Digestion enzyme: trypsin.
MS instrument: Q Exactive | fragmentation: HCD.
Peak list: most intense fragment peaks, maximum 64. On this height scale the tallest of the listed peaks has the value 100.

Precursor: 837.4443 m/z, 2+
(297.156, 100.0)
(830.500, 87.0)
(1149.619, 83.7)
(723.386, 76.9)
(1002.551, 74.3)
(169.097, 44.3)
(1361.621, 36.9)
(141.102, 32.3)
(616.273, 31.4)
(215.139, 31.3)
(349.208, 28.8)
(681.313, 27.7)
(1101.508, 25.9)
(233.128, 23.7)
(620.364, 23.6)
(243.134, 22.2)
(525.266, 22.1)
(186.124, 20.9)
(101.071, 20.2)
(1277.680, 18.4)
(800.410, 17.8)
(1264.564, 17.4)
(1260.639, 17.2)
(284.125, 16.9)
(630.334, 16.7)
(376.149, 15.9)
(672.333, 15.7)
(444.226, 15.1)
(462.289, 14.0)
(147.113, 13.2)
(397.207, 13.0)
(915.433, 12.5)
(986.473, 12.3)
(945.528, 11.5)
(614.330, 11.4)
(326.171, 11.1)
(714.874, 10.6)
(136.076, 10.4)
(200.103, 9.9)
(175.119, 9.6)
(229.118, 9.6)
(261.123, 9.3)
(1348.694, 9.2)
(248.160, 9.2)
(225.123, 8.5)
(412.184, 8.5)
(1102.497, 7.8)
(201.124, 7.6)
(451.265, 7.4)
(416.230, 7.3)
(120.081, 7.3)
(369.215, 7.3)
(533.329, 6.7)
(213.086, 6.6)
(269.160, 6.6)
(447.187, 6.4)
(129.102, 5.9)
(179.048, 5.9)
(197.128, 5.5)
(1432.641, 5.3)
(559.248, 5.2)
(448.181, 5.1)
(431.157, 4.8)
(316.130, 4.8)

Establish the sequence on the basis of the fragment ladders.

The precursor at m/z 837.4443, charge 2+, has a neutral mass of 1672.874 Da.

With water plus a proton (19.018) as the starting point, the y ladder from the C-terminus reads:
y1 147.113: +128.095 = K
y2 248.160: +101.047 = T
y3 349.208: +101.048 = T
y4 462.289: +113.081 = L/I
y5 533.329: +71.040 = A
y6 620.364: +87.035 = S
y8 830.500: +210.136 = possibly L/I + P (order not shown)
y9 945.528: +115.028 = D
y10 1002.551: +57.023 = G
y11 1149.619: +147.068 = F
y12 1277.680: +128.061 = Q
Subtract the last y ion from the whole peptide (MH+): 396.20 = residues not identified by this step

From the N-terminus, the b series, with one proton (1.007) as its origin:
b2 229.118: +228.111 = possibly D + L/I, or E + V, or M + P (order not shown)
b3 326.171: +97.053 = P
b4 397.207: +71.036 = A
b5 525.266: +128.059 = Q
b6 672.333: +147.067 = F

The steps fix [228.111]PAQFGD[210.136]SALTTK, where a mass stands for residues that they leave open. Mass does not tell L from I, so L stands for either.

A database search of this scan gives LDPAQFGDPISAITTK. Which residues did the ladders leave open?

228.111 = LD (calculated 228.111)
210.136 = PI (calculated 210.137)
The whole peptide comes to 1672.867 Da, against 1672.874 measured.

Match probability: 99%
Peak labels: 147.113 -> y1 | 248.160 -> y2 | 349.208 -> y3 | 462.289 -> y4 | 533.329 -> y5 | 620.364 -> y6 | 830.500 -> y8 | 945.528 -> y9 | 1002.551 -> y10 | 1149.619 -> y11 | 1277.680 -> y12 | 1348.694 -> y13 | 723.386 -> y14++ | 229.118 -> b2 | 326.171 -> b3 | 397.207 -> b4 | 525.266 -> b5 | 672.333 -> b6 | 129.102 -> y1-H2O | 1260.639 -> y12-NH3 | 630.334 -> y12-H2O++ | 714.874 -> y14-NH3++ | 201.124 -> a2 | 369.215 -> a4 | 141.102 -> internal PA-CO | 169.097 -> internal PA | 197.128 -> internal IT-H2O | 200.103 -> internal AQ | 213.086 -> internal DP | 215.139 -> internal IT | 284.125 -> internal DPA | 297.156 -> internal PAQ | 412.184 -> internal DPAQ | 444.226 -> internal PAQF | 448.181 -> internal QFGD | 616.273 -> internal PAQFGD | 101.071 -> Imm-Q | 120.081 -> Imm-F
Another precursor seems to contribute: ELAPYDADWYYIR/2 at m/z 837.90, with 175.119 -> y1 | 243.134 -> b2 | 451.265 -> y3 | 614.330 -> y4 | 800.410 -> y5 | 915.433 -> y6 | 986.473 -> y7 | 1264.564 -> y9 | 1361.621 -> y10